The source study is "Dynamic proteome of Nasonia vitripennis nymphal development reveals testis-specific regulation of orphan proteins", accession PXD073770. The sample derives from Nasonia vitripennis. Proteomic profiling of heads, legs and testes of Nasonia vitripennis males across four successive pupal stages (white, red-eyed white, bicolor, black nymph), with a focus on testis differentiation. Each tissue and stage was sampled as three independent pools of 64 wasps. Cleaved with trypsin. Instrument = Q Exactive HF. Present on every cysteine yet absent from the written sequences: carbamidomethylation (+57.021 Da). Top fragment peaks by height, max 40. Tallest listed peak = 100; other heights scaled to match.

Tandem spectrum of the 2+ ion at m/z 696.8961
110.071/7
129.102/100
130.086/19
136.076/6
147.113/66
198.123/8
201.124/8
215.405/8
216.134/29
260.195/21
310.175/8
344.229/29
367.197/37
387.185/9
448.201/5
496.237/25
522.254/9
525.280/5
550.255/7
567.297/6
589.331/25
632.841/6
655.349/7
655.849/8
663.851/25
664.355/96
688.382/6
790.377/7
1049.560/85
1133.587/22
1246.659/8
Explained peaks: y1 = 147.113 | y2 = 260.195 | y10 = 1049.560 | y10^2 = 525.280 | y11^2 = 589.331 | y12^2 = 632.841 | b2 = 216.134 | b3 = 344.229 | b11 = 1133.587 | b11^2 = 567.297 | b12 = 1246.659 | y1-H2O = 129.102 | y1-NH3 = 130.086 | b2-H2O = 198.123 | prec-NH3^2 = 688.382 | int. SL = 201.124 | Imm-Y = 136.076
Rank 1: KSKPNSGSLYAIK - probable
Elemental formula: C62H105N17O19
Calculated monoisotopic mass: 1391.7773 Da
Matched intensity: 64%
Bonds covered: 5 of 12
Neutral mass: 1391.778 Da